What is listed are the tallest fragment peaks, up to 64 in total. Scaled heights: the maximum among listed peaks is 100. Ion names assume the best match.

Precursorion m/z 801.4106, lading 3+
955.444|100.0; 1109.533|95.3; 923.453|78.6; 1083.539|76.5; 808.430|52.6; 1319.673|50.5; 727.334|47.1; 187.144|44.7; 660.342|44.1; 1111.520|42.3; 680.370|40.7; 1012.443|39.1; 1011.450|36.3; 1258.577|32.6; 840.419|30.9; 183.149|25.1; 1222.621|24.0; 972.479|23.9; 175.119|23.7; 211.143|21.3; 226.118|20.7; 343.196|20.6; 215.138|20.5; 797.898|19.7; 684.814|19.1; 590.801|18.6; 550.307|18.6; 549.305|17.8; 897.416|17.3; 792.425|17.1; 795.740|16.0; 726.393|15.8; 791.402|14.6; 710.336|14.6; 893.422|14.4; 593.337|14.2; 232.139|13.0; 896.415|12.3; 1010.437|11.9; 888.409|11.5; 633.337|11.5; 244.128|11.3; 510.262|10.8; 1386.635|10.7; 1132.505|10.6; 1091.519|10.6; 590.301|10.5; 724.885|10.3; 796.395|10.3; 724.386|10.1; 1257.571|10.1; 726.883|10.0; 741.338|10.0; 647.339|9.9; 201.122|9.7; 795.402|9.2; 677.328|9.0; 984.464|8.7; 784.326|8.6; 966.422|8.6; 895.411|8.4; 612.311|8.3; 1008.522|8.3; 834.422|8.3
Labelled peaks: 175.119 (y1); 183.149 (int PL-CO); 211.143 (int PL); 232.139 (y2); 244.128 (int DK); 590.801 (b10++); 593.337 (y5); 612.311 (b5); 647.339 (b11++); 660.342 (y11++); 680.370 (y6); 724.386 (y12++); 724.885 (y12++ M+1); 727.334 (b6); 791.402 (y7-NH3); 795.402 (p-H2O+++); 795.740 (p-H2O+++ M+1); 797.898 (b13++); 808.430 (y7); 840.419 (b7); 923.453 (y8); 955.444 (b8); 1083.539 (b9); 1091.519 (y9-H2O); 1109.533 (y9); 1222.621 (y10); 1319.673 (y11)
Possible sequences: {"(+42.01)-ANDRLDLDKPLWDQSTFLGR": "confident, 99%"}
Modified residues: acetylation on the N-terminus; Elemental formula: C106H164N30O34; Source protein: Sidoreflexin (100113883, A0A7M7HAM0); Location: 2-21; Precursor neutral mass: 2401.210 Da; Order not shown by the fragments: A1-L5, T16-L18
Another precursor seems to contribute: TIQFVDWC(+57.02)PTGFK, charge 2, m/z 799.89; its peaks: 215.138 (b2); 343.196 (b3); 549.305 (y5); 895.411 (y7); 1010.437 (y8)

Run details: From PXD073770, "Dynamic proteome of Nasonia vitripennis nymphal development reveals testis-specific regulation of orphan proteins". Sample organism: Nasonia vitripennis. Protease for the digest: trypsin. Instrument for these spectra: Q Exactive HF.